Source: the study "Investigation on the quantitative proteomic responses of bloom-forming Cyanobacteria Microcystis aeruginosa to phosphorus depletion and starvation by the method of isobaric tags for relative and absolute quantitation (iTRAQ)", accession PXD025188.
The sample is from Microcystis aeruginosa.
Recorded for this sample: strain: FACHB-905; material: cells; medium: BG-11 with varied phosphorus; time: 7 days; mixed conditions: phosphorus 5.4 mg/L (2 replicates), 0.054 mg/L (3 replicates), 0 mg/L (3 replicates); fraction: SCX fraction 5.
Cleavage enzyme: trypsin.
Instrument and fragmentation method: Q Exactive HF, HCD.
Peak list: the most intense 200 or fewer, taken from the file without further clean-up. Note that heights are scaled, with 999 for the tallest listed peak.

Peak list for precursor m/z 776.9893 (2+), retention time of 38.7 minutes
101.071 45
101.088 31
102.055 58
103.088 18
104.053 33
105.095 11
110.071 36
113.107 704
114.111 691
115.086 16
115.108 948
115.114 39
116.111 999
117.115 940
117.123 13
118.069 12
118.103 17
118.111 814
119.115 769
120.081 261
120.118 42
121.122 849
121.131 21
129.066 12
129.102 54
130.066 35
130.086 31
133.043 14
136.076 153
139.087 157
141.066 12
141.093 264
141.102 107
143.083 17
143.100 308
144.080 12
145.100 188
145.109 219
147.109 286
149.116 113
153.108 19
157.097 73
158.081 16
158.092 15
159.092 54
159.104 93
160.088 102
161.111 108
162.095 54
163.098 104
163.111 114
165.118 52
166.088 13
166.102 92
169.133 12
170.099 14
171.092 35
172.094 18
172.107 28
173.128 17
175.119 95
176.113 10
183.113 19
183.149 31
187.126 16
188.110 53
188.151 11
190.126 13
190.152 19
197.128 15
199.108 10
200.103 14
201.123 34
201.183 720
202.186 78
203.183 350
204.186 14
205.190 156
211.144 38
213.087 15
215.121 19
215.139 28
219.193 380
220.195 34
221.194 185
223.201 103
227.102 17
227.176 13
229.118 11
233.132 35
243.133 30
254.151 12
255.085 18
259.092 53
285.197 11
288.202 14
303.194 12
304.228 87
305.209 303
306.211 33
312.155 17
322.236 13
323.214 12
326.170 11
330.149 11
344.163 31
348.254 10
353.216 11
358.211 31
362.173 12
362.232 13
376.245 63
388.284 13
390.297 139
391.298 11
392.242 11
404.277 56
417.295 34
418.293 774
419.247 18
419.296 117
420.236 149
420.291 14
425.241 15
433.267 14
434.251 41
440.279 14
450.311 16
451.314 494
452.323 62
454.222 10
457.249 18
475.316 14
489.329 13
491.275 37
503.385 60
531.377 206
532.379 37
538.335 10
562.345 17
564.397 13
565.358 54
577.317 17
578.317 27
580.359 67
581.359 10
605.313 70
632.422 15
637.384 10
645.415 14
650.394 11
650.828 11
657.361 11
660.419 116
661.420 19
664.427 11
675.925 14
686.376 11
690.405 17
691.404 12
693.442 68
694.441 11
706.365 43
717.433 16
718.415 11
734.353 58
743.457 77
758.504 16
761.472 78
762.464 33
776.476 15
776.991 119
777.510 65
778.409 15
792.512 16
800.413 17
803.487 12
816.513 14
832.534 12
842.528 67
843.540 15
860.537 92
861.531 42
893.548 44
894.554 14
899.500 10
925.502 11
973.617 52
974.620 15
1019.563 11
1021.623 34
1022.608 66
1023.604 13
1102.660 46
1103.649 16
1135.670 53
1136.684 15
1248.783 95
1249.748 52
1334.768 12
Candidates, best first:
#1 [+304.2054]-LLESILEK[+304.2054], probability 99%
Molecular formula: C57[13C]14H125N15[15N]2O20; Precursor error: -3.6 ppm; Intensity explained: 55%; Protein match: Alanine--tRNA ligase (alaS, B0JI84); Residues: 368-375; Taxon: Microcystis aeruginosa; Order not shown by the fragments: S4-I5
Fragment annotation: reporter ion 116.111 | reporter ion 115.108 | reporter ion 117.115 | reporter ion 121.122 | reporter ion 118.111 | b1 418.293 | reporter ion 119.115 | reporter ion 113.107 | reporter ion 114.111 | y1 451.314 | intact tag 305.209 | b2 531.377 | a1 390.297 | parent++ 776.991 | b1 M+1 419.296 | b3 660.419 | b5 860.537 | y3 693.442 | y2 580.359 | b5-H2O 842.528 | y6 1022.608 | a2 503.385 | imm E 102.055 | y7 1135.670 | b6 973.617 | b7 1102.660 | y5 893.548 | reporter ion 120.118 | reporter ion 115.114 | b2 M+1 532.379 | intact tag M+1 306.211 | b3 M+1 661.420 | reporter ion 118.103 | y2-H2O 562.345 | a3 632.422 | b6 M+1 974.620 | y5 M+1 894.554 | y6 M+1 1023.604 | a5 832.534 | y3 M+1 694.441 | a1 M+1 391.298 | y2 M+1 581.359